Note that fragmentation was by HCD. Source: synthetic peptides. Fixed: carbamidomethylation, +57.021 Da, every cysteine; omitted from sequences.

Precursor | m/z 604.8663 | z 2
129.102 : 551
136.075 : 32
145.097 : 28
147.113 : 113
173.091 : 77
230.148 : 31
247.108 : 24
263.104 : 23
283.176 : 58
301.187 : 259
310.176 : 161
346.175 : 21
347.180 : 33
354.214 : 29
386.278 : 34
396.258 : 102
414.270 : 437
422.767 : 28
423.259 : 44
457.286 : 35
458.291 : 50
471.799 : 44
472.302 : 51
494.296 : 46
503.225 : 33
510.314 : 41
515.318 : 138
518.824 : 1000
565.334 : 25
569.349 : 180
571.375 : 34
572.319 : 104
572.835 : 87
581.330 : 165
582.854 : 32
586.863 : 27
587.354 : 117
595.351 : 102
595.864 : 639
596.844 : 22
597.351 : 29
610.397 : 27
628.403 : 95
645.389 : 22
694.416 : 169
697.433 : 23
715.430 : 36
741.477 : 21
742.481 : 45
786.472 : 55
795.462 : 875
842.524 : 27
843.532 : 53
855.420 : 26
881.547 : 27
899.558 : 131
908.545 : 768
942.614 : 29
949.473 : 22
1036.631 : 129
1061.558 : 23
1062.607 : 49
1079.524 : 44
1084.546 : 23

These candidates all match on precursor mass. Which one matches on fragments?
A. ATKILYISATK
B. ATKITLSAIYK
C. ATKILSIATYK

Pick B, ATKITLSAIYK.

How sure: very high
Identified fragments:
y1-H2O	129.102
Y immonium	136.075
a2	145.097
y1	147.113
b2	173.091
int. TK	230.148
b3-H2O	283.176
b3	301.187
y2	310.176
a4	386.278
b4-H2O	396.258
b4	414.270
y3	423.259
y4	494.296
y9-NH3++	510.314
b5	515.318
y9++	518.824
y10++	569.349
y5	581.330
p-H2O++	595.864
b6-H2O	610.397
b6	628.403
y6	694.416
b7-H2O	697.433
b7	715.430
b8	786.472
y7	795.462
b9-H2O	881.547
b9	899.558
y8	908.545
y9	1036.631
b10	1062.607